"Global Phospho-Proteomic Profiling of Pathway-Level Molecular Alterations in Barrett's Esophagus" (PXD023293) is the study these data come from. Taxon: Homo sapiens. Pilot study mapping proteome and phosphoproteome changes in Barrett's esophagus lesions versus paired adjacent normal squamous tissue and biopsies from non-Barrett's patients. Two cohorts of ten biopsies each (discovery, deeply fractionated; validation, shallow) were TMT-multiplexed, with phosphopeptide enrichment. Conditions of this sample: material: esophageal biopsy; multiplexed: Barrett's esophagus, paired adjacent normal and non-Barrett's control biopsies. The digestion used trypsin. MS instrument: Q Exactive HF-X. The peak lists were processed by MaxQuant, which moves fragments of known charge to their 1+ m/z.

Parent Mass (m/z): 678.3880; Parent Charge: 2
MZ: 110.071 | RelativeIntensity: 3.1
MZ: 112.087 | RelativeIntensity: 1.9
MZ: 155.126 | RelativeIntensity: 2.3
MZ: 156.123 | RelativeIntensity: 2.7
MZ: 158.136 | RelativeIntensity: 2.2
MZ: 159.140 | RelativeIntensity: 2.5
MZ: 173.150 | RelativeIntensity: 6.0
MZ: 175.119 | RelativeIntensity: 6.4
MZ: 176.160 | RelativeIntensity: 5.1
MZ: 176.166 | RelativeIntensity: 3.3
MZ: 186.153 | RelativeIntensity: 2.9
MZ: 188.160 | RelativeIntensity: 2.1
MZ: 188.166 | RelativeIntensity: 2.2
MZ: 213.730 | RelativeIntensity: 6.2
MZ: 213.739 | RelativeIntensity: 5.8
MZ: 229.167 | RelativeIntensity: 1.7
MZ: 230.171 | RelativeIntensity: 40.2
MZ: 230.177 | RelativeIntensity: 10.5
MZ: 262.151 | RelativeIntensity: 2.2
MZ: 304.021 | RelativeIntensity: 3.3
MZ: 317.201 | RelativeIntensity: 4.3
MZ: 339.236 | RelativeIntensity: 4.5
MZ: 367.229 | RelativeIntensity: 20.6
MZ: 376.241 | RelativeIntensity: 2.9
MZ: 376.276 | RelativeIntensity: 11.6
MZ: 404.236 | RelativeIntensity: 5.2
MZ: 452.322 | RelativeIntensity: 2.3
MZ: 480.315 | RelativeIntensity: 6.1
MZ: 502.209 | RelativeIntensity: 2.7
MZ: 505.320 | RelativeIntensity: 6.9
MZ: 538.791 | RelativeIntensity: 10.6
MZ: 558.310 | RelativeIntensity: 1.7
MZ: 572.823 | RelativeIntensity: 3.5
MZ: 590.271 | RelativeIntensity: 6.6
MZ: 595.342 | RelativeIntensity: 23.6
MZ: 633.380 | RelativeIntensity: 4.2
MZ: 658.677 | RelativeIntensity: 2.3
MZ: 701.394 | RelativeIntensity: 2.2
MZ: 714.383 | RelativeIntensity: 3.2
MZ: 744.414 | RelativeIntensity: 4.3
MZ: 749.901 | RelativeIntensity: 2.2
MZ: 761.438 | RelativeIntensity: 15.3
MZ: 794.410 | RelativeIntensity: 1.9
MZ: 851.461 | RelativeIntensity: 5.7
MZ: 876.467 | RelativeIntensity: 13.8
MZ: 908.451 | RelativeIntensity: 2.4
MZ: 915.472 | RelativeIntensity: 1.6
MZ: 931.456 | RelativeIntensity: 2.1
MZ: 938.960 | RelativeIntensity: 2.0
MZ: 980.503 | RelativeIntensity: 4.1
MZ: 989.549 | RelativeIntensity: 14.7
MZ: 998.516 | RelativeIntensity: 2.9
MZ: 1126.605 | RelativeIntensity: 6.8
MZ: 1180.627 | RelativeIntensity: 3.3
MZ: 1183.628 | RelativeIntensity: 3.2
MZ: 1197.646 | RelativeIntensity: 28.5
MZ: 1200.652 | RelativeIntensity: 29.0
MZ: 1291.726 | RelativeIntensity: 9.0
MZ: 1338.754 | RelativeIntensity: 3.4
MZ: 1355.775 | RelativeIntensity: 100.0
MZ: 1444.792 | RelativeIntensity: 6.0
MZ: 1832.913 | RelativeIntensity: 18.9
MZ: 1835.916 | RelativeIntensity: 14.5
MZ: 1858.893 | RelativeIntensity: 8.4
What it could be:
  [TMT6plex]-HLDQQEK[TMT6plex], probability 99%
PTMs: a TMT 6/10/11-plex tag on the N-terminus and a TMT 6/10/11-plex tag on K7 | Formula: C53[13C]8H100N14[15N]2O18 | Monoisotopic mass: 1354.7611 Da | Mass error: +0.3 ppm | Share of listed intensity explained: 52% | Backbone bonds with an ion: 6 of 6 | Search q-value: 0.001 | Residues whose order the peaks leave open: none
What each peak is: 110.07 [H immonium] | 230.17 [intact tag] | 339.24 [a1] | 367.23 [b1] | 376.28 [y1] | 452.32 [a2] | 480.32 [b2] | 505.32 [y2] | 595.34 [b3] | 633.38 [y3] | 744.41 [y4-NH3] | 761.44 [y4] | 851.46 [b5] | 876.47 [y5] | 980.50 [b6] | 989.55 [y6] | 1355.78 [p]